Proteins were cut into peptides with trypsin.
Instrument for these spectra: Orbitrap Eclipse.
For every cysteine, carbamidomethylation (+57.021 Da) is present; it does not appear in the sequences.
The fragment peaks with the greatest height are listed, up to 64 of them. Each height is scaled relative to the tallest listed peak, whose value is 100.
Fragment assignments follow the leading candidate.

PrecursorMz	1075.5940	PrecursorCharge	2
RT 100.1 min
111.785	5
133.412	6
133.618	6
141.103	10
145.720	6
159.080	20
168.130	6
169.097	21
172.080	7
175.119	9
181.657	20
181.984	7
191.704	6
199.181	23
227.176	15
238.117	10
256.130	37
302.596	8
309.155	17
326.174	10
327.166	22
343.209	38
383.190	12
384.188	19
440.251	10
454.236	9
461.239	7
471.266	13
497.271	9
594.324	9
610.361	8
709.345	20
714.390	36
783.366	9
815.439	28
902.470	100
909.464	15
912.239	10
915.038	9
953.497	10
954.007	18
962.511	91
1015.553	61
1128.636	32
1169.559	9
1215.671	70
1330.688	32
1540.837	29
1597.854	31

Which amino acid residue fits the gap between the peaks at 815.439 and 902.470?
The gap is 87.031, which matches serine (S), residue mass 87.032.

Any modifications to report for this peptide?
No, nothing to report.

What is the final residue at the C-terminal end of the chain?
Arginine, i.e. R.

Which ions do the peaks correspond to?
175.119 is y1+ +R; 343.209 is y3+ +PA; 471.266 is y4+ +Q; 714.390 is y7+ +GSV; 815.439 is y8+ +T; 902.470 is y9+ +S; 1015.553 is y10+ +I; 1128.636 is y11+ +L; 1215.671 is y12+ +S; 1330.688 is y13+ +D; 1540.837 is y15+ +PL; 1597.854 is y16+ +G; 962.511 is y20++; 227.176 is b2+ +II; 610.361 is b7+; 454.236 is y4-NH3+; 953.497 is y20-H2O++; 954.007 is y20-NH3++; 199.181 is a2+; 141.103 is int PA-CO; 169.097 is int PA; 238.117 is int PAS-H2O; 256.130 is int PAS; 327.166 is int PASA; 383.190 is int GPLD; 384.188 is int PASAG

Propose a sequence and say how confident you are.
IIPASAGPLDSLISTGSVQPAR, probability 0.99

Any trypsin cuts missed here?
No site was missed.

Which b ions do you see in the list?
b2 and b7.